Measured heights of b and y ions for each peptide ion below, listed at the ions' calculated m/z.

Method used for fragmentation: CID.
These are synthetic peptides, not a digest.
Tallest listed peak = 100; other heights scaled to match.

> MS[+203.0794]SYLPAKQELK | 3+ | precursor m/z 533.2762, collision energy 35
(260.1969,79) (y2);(389.2395,2) (y3);(407.2451,11) (y7^2+);(509.1912,12) (b3);(517.2980,31) (y4);
(545.3188,17) (y9^2+);(588.8348,30) (y10^2+);(605.2946,4) (b9^2+);(645.3930,7) (y5);(669.8159,100) (b10^2+);
(716.4301,3) (y6);(733.8905,82) (y11^2+);(813.4828,35) (y7);(926.5670,3) (y8)

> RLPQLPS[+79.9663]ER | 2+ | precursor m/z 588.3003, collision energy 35
(175.1190,18) (y1);(248.1555,2) (b4^2+);(270.1924,26) (b2);(284.6100,3) (y4^2+);(304.1616,70) (y2);
(304.6976,11) (b5^2+);(341.1520,8) (y5^2+);(353.2239,2) (b6^2+);(367.2452,4) (b3);(405.1813,8) (y6^2+);
(436.7231,4) (b7^2+);(453.7077,13) (y7^2+);(471.1599,27) (y3);(495.3038,49) (b4);(501.2444,15) (b8^2+);
(510.2497,22) (y8^2+);(568.2126,62) (y4);(608.3879,100) (b5);(681.2968,15) (y5);(705.4406,16) (b6);
(809.3553,9) (y6);(872.4390,11) (b7);(906.4081,30) (y7);(1001.4816,14) (b8);(1019.4921,4) (y8)

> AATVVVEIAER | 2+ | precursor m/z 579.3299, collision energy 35
(175.1190,8) (y1);(244.1292,3) (b3);(304.1616,19) (y2);(343.1976,100) (b4);(358.7005,2) (y6^2+);
(375.1987,24) (y3);(408.2347,1) (y7^2+);(442.2660,15) (b5);(457.7689,7) (y8^2+);(488.2827,19) (y4);
(508.2928,14) (y9^2+);(541.3344,23) (b6);(543.8113,7) (y10^2+);(617.3253,27) (y5);(670.3770,9) (b7);
(716.3937,39) (y6);(783.4611,8) (b8);(815.4622,30) (y7);(854.4982,21) (b9);(914.5306,5) (y8);
(983.5408,8) (b10);(1015.5782,2) (y9)

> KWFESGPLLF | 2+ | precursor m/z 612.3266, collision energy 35
(279.1703,16) (y2);(315.1815,5) (b2);(416.7030,2) (b7^2+);(462.2500,12) (b3);(473.2451,12) (b8^2+);
(489.3072,5) (y4);(529.7871,100) (b9^2+);(546.3286,8) (y5);(591.2925,24) (b4);(633.3607,12) (y6);
(678.3246,8) (b5);(735.3461,6) (b6);(762.4033,7) (y7);(909.4716,5) (y8);(945.4828,52) (b8);
(1058.5669,42) (b9)

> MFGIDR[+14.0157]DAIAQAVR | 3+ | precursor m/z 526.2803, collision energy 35
(175.1190,1) (y1);(272.6637,3) (y5^2+);(274.1874,2) (y2);(279.1162,8) (b2);(329.2057,2) (y6^2+);
(336.1376,2) (b3);(345.2245,4) (y3);(422.2378,1) (y8^2+);(425.1998,1) (b7^2+);(449.2217,2) (b4);
(460.7184,6) (b8^2+);(473.2831,12) (y4);(507.2962,4) (y9^2+);(517.2604,13) (b9^2+);(544.3202,22) (y5);
(552.7789,3) (b10^2+);(564.2487,9) (b5);(616.8082,3) (b11^2+);(621.3517,4) (y11^2+);(649.8624,100) (y12^2+);
(652.3268,3) (b12^2+);(657.4042,7) (y6);(701.8610,2) (b13^2+);(723.3966,23) (y13^2+);(728.4413,2) (y7);
(920.4294,4) (b8);(1033.5135,2) (b9)